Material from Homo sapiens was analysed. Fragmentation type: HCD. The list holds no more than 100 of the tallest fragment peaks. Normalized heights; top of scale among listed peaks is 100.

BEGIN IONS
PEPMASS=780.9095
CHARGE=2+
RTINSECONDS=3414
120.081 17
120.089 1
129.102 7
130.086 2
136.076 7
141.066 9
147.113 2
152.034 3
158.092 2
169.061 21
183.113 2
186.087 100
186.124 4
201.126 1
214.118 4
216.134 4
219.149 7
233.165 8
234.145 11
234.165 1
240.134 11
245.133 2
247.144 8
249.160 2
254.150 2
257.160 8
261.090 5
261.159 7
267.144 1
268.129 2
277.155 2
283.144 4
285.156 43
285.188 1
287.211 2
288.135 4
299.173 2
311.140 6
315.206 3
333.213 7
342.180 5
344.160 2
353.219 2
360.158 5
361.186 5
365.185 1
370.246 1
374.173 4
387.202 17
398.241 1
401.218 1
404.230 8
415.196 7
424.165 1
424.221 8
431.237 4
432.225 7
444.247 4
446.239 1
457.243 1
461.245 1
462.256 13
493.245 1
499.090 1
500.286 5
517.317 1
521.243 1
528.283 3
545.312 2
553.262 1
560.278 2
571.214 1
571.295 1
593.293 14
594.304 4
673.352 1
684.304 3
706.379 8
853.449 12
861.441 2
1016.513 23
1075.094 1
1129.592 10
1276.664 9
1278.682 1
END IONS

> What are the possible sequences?
ANVFIYFIMEVSK [99%]

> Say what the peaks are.
120.081 (imm F) | 129.102 (y(1)-H2O) | 130.086 (y(1)-NH3) | 136.076 (imm Y) | 147.113 (y(1)) | 158.092 (a(2)) | 169.061 (b(2)-NH3) | 186.087 (b(2)) | 186.124 (internal-NV-CO) | 214.118 (internal-NV) | 216.134 (y(2)-H2O) | 219.149 (internal-VF-CO) | 233.165 (internal-FI-CO) | 234.145 (y(2)) | 245.133 (internal-IM) | 247.144 (internal-VF) | 249.160 (internal-IY-CO) | 257.160 (a(3)) | 261.090 (internal-ME) | 261.159 (internal-FI) | 267.144 (b(3)-H2O) | 268.129 (b(3)-NH3) | 277.155 (internal-IY) | 283.144 (internal-YF-CO) | 285.156 (b(3)) | 311.140 (internal-YF) | 315.206 (y(3)-H2O) | 333.213 (y(3)) | 360.158 (internal-MEV) | 361.186 (internal-NVF) | 374.173 (internal-IME) | 404.230 (a(4)) | 415.196 (b(4)-NH3) | 424.221 (internal-FIY) | 432.225 (b(4)) | 444.247 (y(4)-H2O) | 462.256 (y(4)) | 517.317 (a(5)) | 521.243 (internal-FIME) | 528.283 (b(5)-NH3) | 545.312 (b(5)) | 571.295 (internal-FIYF) | 593.293 (y(5)) | 706.379 (y(6)) | 853.449 (y(7)) | 1016.513 (y(8)) | 1129.592 (y(9)) | 1276.664 (y(10))

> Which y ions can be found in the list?
y1, y2, y3, y4, y5, y6, y7, y8, y9 and y10.

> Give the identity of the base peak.
At m/z 186.087 the ion is b(2), which denotes the first 2 residues (AN), charge 1+.

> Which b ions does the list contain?
b2, b3, b4 and b5.